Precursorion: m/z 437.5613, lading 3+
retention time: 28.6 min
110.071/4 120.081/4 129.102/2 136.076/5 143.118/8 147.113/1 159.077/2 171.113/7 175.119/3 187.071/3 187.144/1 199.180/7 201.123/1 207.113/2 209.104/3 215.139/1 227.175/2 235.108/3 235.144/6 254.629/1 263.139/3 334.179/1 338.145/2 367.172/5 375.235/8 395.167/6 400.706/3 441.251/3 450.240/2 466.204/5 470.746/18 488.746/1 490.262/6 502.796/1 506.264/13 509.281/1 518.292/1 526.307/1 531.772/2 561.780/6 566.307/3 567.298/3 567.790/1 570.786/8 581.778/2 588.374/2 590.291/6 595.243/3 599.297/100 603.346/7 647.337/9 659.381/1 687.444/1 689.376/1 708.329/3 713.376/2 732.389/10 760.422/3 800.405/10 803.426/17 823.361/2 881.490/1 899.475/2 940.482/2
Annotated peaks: 175.12 is y1 +R; 375.24 is y3 +SL; 490.26 is y4 +D; 603.35 is y5 +L; 732.39 is y6 +E; 803.43 is y7 +A; 940.48 is y8 +H; 470.75 is y8²⁺; 506.26 is y9²⁺ +A; 570.79 is y10²⁺ +E; 599.30 is y11²⁺ +G; 171.11 is b2 +LG; 254.63 is b5²⁺ +EAH; 708.33 is b7 +AE; 561.78 is y10-H2O²⁺; 590.29 is y11-H2O²⁺; 143.12 is a2; 159.08 is internal GE-CO; 187.07 is internal GE; 201.12 is internal SL; 209.10 is internal AH; 338.15 is internal EAH; 395.17 is internal GEAH; 110.07 is Imm-H
Likeliest peptide: LGEAHAELDSLR
Confidence in the match: firm, 99%
Calculated mass: 1309.6626 Da; Bond coverage: 10 of 11

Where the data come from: Experimental condition: run type: standard. How were the ions fragmented? By HCD. Material: synthetic peptides.